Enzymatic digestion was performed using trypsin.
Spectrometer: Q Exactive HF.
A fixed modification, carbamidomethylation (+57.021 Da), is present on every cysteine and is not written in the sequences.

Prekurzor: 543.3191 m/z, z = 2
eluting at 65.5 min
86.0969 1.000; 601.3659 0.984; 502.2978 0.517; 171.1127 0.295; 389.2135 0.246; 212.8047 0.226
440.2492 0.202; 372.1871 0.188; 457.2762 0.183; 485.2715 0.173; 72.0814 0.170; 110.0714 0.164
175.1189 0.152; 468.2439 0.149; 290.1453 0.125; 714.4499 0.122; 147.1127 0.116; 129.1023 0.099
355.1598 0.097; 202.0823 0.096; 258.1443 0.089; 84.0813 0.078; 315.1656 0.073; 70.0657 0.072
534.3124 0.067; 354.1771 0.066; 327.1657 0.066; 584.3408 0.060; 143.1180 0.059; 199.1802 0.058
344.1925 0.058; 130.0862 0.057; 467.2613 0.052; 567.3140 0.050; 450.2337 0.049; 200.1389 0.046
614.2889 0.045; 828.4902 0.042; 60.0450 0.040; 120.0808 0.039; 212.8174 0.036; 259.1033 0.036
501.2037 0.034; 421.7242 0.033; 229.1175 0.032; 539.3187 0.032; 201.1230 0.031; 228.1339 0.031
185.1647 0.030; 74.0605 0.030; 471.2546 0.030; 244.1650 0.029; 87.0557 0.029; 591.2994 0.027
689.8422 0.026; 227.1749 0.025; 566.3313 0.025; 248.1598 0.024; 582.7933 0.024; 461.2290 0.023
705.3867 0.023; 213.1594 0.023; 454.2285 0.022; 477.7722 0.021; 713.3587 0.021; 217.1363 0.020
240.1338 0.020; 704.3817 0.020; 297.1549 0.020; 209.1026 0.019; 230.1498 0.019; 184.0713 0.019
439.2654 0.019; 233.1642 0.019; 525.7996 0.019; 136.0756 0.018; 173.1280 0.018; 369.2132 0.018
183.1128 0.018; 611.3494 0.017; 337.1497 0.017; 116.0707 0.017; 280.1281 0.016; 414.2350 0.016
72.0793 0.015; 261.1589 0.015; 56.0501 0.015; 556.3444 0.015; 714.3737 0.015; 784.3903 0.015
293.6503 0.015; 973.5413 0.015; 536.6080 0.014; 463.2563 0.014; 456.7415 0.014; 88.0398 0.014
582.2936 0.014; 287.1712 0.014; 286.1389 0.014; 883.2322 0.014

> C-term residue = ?
Arginine [R].

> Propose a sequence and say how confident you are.
LGSNIVLVDR
How sure: 0.99

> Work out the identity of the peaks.
175.1189 y1, 290.1453 y2, 389.2135 y3, 502.2978 y4, 601.3659 y5, 714.4499 y6, 828.4902 y7, 171.1127 b2, 258.1443 b3, 372.1871 b4, 485.2715 b5, 584.3408 b6, 477.7722 y9-H2O²⁺, 240.1338 b3-H2O, 354.1771 b4-H2O, 355.1598 b4-NH3, 467.2613 b5-H2O, 468.2439 b5-NH3, 566.3313 b6-H2O, 567.3140 b6-NH3, 143.1180 a2, 230.1498 a3, 344.1925 a4, 457.2762 a5, 556.3444 a6, 534.3124 prec-H2O²⁺, 184.0713 int(SN-H2O), 185.1647 int(IV-CO), 200.1389 int(NI-CO), 202.0823 int(SN), 213.1594 int(IV), 228.1339 int(NI), 259.1033 int(GSN), 297.1549 int(SNI-H2O), 315.1656 int(SNI), 414.2350 int(SNIV), 60.0450 imm(S), 72.0814 imm(V), 86.0969 imm(L/I), 87.0557 imm(N), 88.0398 imm(D)

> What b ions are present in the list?
b2, b3, b4, b5 and b6.

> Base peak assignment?
The ion imm(L/I) gives the peak at m/z 86.0969; it corresponds to the immonium ion of leucine or isoleucine.

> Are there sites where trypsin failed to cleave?
It has none.

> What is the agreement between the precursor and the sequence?
From the calculated m/z, 543.3193, an error of -0.4 ppm follows.